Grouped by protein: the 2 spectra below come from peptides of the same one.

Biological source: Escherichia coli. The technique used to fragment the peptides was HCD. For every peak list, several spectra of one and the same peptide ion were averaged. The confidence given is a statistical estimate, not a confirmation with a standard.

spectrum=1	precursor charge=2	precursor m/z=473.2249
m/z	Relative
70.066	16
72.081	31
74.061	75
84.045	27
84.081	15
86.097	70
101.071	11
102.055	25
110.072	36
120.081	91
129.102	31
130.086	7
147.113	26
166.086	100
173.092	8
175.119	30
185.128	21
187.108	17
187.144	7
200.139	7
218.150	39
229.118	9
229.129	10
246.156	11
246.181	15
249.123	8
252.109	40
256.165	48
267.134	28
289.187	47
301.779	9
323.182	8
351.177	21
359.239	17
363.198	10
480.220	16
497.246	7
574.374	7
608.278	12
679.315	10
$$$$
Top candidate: GGHVEQATF (99%)
Explained peaks: 166.086 [y1], 267.134 [y2], 252.109 [b3], 351.177 [b4], 480.220 [b5], 608.278 [b6], 679.315 [b7], 249.123 [y2-H2O], 323.182 [a4], 72.081 [imm(V)], 74.061 [imm(T)], 84.045 [imm(E-H2O)], 101.071 [imm(Q)], 102.055 [imm(E)], 110.072 [imm(H)], 120.081 [imm(F)]

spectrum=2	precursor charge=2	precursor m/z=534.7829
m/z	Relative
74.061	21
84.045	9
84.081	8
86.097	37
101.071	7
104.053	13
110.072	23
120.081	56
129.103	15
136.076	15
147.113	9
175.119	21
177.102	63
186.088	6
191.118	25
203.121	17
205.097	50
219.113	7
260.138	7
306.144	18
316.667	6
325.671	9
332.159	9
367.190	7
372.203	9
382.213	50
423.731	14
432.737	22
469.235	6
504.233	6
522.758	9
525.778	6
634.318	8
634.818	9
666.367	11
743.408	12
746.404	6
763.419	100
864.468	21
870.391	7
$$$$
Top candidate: GFTPSRPGHL (99%)
Explained peaks: 666.367 [y6], 763.419 [y7], 382.213 [y7^2], 864.468 [y8], 432.737 [y8^2], 205.097 [b2], 306.144 [b3], 469.235 [b9^2], 423.731 [y8-H2O^2], 177.102 [a2], 525.778 [p-H2O^2], 74.061 [imm(T)], 86.097 [imm(L/I)], 110.072 [imm(H)], 120.081 [imm(F)]

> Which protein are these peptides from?
D-amino acid dehydrogenase (dadA, P0A6J5).

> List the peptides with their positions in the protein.
GGHVEQATF (342-350), GFTPSRPGHL (418-427).

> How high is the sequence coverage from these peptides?
A total of 19 of 432 residues (4%).